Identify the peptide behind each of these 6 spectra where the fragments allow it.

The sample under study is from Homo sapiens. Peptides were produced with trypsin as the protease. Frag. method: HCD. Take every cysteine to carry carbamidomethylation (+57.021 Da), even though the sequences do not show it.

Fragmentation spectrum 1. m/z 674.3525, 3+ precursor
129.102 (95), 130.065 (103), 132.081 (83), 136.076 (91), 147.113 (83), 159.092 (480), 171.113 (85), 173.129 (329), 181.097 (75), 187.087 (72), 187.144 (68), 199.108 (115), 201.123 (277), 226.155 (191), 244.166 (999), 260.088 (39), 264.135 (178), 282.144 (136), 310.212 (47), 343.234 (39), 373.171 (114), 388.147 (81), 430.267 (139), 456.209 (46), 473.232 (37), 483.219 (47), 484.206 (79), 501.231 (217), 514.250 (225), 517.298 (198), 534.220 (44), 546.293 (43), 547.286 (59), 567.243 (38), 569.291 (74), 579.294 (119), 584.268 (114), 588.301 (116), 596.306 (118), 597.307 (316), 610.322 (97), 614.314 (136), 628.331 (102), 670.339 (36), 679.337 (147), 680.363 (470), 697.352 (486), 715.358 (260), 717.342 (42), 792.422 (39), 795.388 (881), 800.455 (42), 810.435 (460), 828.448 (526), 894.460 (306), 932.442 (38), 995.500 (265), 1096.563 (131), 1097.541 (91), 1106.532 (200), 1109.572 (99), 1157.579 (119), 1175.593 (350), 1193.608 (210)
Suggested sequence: LSGDQITLPTTVDYSSVPK, probability 0.99
Fragment assignments:
129.102 95 y1-H2O
130.065 103 ?
132.081 83 ?
136.076 91 immonium Y
147.113 83 y1
159.092 480 ?
171.113 85 internal PT-CO
173.129 329 a2
181.097 75 internal PT-H2O
187.087 72 ?
187.144 68 ?
199.108 115 internal PT
201.123 277 b2
226.155 191 y2-H2O
244.166 999 y2
260.088 39 internal SGD
264.135 178 ?
282.144 136 ?
310.212 47 ?
343.234 39 y3
373.171 114 b4
388.147 81 internal SGDQ
430.267 139 y4
456.209 46 ?
473.232 37 a5
483.219 47 b5-H2O
484.206 79 b5-NH3
501.231 217 b5
514.250 225 internal PTTVD
517.298 198 y5
534.220 44 ?
546.293 43 ?
547.286 59 ?
567.243 38 ?
569.291 74 ?
579.294 119 ?
584.268 114 ?
588.301 116 y11-H2O^2
596.306 118 b6-H2O
597.307 316 y11^2
610.322 97 ?
614.314 136 b6
628.331 102 ?
670.339 36 ?
679.337 147 ?
680.363 470 y6
697.352 486 b7-H2O
715.358 260 b7
717.342 42 ?
792.422 39 ?
795.388 881 y7
800.455 42 a8
810.435 460 b8-H2O
828.448 526 b8
894.460 306 y8
932.442 38 ?
995.500 265 y9
1096.563 131 y10
1097.541 91 ?
1106.532 200 ?
1109.572 99 ?
1157.579 119 ?
1175.593 350 y11-H2O
1193.608 210 y11

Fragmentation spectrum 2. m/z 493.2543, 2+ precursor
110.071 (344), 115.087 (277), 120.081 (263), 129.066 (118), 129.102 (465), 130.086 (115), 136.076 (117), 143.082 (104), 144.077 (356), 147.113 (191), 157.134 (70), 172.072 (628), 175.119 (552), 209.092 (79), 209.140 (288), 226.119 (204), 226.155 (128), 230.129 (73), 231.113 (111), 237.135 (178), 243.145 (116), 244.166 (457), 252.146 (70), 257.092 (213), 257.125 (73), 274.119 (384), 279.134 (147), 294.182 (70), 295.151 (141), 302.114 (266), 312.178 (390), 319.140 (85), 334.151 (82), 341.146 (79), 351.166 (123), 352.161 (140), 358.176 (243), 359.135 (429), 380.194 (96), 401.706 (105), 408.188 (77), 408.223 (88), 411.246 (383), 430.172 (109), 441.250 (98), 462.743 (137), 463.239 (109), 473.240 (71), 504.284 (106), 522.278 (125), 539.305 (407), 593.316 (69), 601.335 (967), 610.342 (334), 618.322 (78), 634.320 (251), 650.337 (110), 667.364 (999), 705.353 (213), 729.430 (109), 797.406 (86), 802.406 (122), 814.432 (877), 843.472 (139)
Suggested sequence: [Carbamyl]-QFGAQVHR, probability 0.99
Fragment assignments:
110.071 344 immonium H
115.087 277 ?
120.081 263 immonium F
129.066 118 internal GA
129.102 465 ?
130.086 115 ?
136.076 117 ?
143.082 104 ?
144.077 356 a1
147.113 191 ?
157.134 70 ?
172.072 628 b1
175.119 552 y1
209.092 79 ?
209.140 288 internal VH-CO
226.119 204 ?
226.155 128 ?
230.129 73 ?
231.113 111 ?
237.135 178 internal VH
243.145 116 ?
244.166 457 ?
252.146 70 ?
257.092 213 ?
257.125 73 internal GAQ
274.119 384 ?
279.134 147 ?
294.182 70 ?
295.151 141 y2-NH3
302.114 266 b2-NH3
312.178 390 y2
319.140 85 b2
334.151 82 ?
341.146 79 ?
351.166 123 ?
352.161 140 ?
358.176 243 ?
359.135 429 b3-NH3
380.194 96 ?
401.706 105 ?
408.188 77 ?
408.223 88 ?
411.246 383 y3
430.172 109 b4-NH3
441.250 98 ?
462.743 137 ?
463.239 109 ?
473.240 71 ?
504.284 106 ?
522.278 125 y4-NH3
539.305 407 y4
593.316 69 y5-NH3
601.335 967 ?
610.342 334 y5
618.322 78 ?
634.320 251 ?
650.337 110 y6-NH3
667.364 999 y6
705.353 213 ?
729.430 109 ?
797.406 86 y7-NH3
802.406 122 ?
814.432 877 y7
843.472 139 ?

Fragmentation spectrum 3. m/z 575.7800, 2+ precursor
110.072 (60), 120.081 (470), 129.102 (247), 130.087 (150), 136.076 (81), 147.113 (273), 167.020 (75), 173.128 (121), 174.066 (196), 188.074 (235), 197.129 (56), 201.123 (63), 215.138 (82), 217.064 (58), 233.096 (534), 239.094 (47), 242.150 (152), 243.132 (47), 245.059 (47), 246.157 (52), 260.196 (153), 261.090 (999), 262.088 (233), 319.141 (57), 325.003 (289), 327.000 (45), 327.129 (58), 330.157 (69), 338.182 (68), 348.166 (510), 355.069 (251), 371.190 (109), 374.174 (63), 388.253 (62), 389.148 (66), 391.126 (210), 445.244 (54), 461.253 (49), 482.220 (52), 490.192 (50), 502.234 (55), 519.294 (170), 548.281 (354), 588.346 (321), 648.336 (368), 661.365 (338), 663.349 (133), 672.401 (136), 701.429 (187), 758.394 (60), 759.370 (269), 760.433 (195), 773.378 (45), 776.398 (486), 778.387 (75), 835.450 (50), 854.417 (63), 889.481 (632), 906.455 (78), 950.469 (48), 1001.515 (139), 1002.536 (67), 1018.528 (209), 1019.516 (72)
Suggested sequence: MELQEMQLK selected as M+1, probability 0.90
Fragment assignments:
110.072 60 ?
120.081 470 ?
129.102 247 y1-H2O
130.087 150 y1-NH3
136.076 81 ?
147.113 273 y1
167.020 75 ?
173.128 121 ?
174.066 196 ?
188.074 235 ?
197.129 56 ?
201.123 63 ?
215.138 82 internal EL-CO
217.064 58 ?
233.096 534 a2
239.094 47 ?
242.150 152 internal LQ
243.132 47 internal EL
245.059 47 ?
246.157 52 ?
260.196 153 y2
261.090 999 b2
262.088 233 ?
319.141 57 ?
325.003 289 ?
327.000 45 ?
327.129 58 ?
330.157 69 ?
338.182 68 ?
348.166 510 ?
355.069 251 ?
371.190 109 internal ELQ
374.174 63 b3
388.253 62 y3
389.148 66 internal QEM
391.126 210 ?
445.244 54 y7^2
461.253 49 ?
482.220 52 ?
490.192 50 ?
502.234 55 b4
519.294 170 y4
548.281 354 ?
588.346 321 ?
648.336 368 y5
661.365 338 ?
663.349 133 ?
672.401 136 ?
701.429 187 ?
758.394 60 y6-H2O
759.370 269 y6-NH3
760.433 195 ?
773.378 45 ?
776.398 486 y6
778.387 75 ?
835.450 50 ?
854.417 63 ?
889.481 632 y7
906.455 78 ?
950.469 48 ?
1001.515 139 ?
1002.536 67 ?
1018.528 209 y8
1019.516 72 ?

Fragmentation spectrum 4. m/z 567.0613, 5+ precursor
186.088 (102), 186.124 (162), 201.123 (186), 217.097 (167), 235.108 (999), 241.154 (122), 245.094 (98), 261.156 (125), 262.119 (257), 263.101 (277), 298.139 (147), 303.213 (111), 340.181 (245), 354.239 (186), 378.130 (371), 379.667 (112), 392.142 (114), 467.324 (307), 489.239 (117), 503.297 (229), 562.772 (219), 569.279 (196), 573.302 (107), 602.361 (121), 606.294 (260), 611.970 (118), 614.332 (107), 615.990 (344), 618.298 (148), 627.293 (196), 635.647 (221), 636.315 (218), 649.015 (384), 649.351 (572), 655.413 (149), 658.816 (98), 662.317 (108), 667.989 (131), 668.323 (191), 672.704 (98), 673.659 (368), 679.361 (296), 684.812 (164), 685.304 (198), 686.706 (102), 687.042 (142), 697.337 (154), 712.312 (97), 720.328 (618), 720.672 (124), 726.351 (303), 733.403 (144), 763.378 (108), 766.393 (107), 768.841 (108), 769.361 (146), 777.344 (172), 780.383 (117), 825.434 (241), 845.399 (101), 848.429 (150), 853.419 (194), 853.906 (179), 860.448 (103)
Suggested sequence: DFDFESANAQFNKEEIDREFHNK selected as M+1, probability 0.85
Fragment assignments:
186.088 102 ?
186.124 162 ?
201.123 186 ?
217.097 167 ?
235.108 999 a2
241.154 122 ?
245.094 98 b2-H2O
261.156 125 y2
262.119 257 ?
263.101 277 b2
298.139 147 ?
303.213 111 ?
340.181 245 ?
354.239 186 ?
378.130 371 b3
379.667 112 ?
392.142 114 internal DFE
467.324 307 ?
489.239 117 ?
503.297 229 ?
562.772 219 ?
569.279 196 y13^3
573.302 107 ?
602.361 121 ?
606.294 260 ?
611.970 118 y14^3
614.332 107 ?
615.990 344 ?
618.298 148 ?
627.293 196 ?
635.647 221 y15^3
636.315 218 ?
649.015 384 ?
649.351 572 ?
655.413 149 ?
658.816 98 y10^2
662.317 108 ?
667.989 131 ?
668.323 191 ?
672.704 98 ?
673.659 368 y16^3
679.361 296 ?
684.812 164 ?
685.304 198 ?
686.706 102 ?
687.042 142 ?
697.337 154 y17^3
712.312 97 ?
720.328 618 ?
720.672 124 ?
726.351 303 y18^3
733.403 144 ?
763.378 108 ?
766.393 107 ?
768.841 108 ?
769.361 146 y19^3
777.344 172 ?
780.383 117 ?
825.434 241 ?
845.399 101 ?
848.429 150 ?
853.419 194 y13^2
853.906 179 ?
860.448 103 ?

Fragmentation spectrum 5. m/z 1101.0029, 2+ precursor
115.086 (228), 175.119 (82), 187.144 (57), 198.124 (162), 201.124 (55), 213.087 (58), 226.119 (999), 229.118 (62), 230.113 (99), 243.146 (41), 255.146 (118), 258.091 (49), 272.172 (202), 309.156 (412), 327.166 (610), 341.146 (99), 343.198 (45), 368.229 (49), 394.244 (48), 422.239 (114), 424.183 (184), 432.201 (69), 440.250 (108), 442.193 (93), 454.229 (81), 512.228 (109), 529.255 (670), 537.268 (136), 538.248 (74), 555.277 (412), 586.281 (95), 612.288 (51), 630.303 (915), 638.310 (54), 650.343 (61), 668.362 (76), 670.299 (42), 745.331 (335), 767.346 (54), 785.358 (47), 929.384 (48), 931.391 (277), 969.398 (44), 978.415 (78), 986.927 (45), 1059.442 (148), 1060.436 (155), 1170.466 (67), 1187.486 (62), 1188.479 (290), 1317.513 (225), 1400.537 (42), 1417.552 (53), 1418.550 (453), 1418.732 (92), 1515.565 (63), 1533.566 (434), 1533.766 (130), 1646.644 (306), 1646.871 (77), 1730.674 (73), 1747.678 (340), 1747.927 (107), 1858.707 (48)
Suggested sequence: LDPQTLDTEQQ[Deamidated]WDTPCPR, probability 0.70; or LDPQTLDTEQQWDTPCPR selected as M+1, probability 0.25
Fragment assignments for the first candidate:
115.086 228 ?
175.119 82 y1
187.144 57 ?
198.124 162 ?
201.124 55 a2
213.087 58 ?
226.119 999 ?
229.118 62 b2
230.113 99 ?
243.146 41 ?
255.146 118 y2-NH3
258.091 49 ?
272.172 202 y2
309.156 412 internal PQT-H2O
327.166 610 internal PQT
341.146 99 internal DPQ
343.198 45 internal QTL
368.229 49 ?
394.244 48 ?
422.239 114 ?
424.183 184 ?
432.201 69 y3
440.250 108 internal PQTL
442.193 93 internal DPQT
454.229 81 b4
512.228 109 y4-NH3
529.255 670 y4
537.268 136 b5-H2O
538.248 74 b5-NH3
555.277 412 b5
586.281 95 ?
612.288 51 y5-H2O
630.303 915 y5
638.310 54 ?
650.343 61 ?
668.362 76 b6
670.299 42 ?
745.331 335 y6
767.346 54 ?
785.358 47 ?
929.384 48 ?
931.391 277 ?
969.398 44 ?
978.415 78 ?
986.927 45 ?
1059.442 148 ?
1060.436 155 ?
1170.466 67 ?
1187.486 62 ?
1188.479 290 ?
1317.513 225 ?
1400.537 42 ?
1417.552 53 ?
1418.550 453 ?
1418.732 92 ?
1515.565 63 ?
1533.566 434 ?
1533.766 130 ?
1646.644 306 ?
1646.871 77 ?
1730.674 73 ?
1747.678 340 ?
1747.927 107 ?
1858.707 48 ?

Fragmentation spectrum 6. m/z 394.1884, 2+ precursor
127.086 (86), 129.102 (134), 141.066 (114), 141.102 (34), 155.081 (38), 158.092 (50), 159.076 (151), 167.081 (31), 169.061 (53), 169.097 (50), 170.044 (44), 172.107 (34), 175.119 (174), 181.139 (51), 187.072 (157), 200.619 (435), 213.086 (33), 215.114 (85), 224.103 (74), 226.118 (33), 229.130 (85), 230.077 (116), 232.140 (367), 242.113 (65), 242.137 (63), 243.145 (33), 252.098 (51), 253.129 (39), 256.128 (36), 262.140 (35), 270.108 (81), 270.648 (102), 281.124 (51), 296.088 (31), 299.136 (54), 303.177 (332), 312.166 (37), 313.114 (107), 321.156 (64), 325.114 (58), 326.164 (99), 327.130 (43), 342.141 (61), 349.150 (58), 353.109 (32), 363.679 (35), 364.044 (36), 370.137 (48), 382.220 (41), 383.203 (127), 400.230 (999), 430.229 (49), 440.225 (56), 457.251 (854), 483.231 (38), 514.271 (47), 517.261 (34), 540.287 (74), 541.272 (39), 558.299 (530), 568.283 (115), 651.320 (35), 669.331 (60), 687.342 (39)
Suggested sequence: [Carbamyl]-GETGPAGR, probability 0.99
Fragment assignments:
127.086 86 internal GP-CO
129.102 134 ?
141.066 114 internal TG-H2O
141.102 34 internal PA-CO
155.081 38 internal GP
158.092 50 y1-NH3
159.076 151 internal TG
167.081 31 ?
169.061 53 ?
169.097 50 internal PA
170.044 44 ?
172.107 34 ?
175.119 174 y1
181.139 51 ?
187.072 157 ?
200.619 435 y4^2
213.086 33 ?
215.114 85 y2-NH3
224.103 74 ?
226.118 33 internal GPA
229.130 85 y5^2
230.077 116 b2
232.140 367 y2
242.113 65 ?
242.137 63 ?
243.145 33 ?
252.098 51 ?
253.129 39 ?
256.128 36 internal TGP
262.140 35 ?
270.108 81 ?
270.648 102 y6-H2O^2
281.124 51 ?
296.088 31 ?
299.136 54 ?
303.177 332 y3
312.166 37 ?
313.114 107 b3-H2O
321.156 64 ?
325.114 58 ?
326.164 99 ?
327.130 43 ?
342.141 61 ?
349.150 58 ?
353.109 32 ?
363.679 35 ?
364.044 36 ?
370.137 48 b4-H2O
382.220 41 y4-H2O
383.203 127 y4-NH3
400.230 999 y4
430.229 49 ?
440.225 56 y5-NH3
457.251 854 y5
483.231 38 ?
514.271 47 ?
517.261 34 ?
540.287 74 y6-H2O
541.272 39 y6-NH3
558.299 530 y6
568.283 115 ?
651.320 35 ?
669.331 60 y7-H2O
687.342 39 y7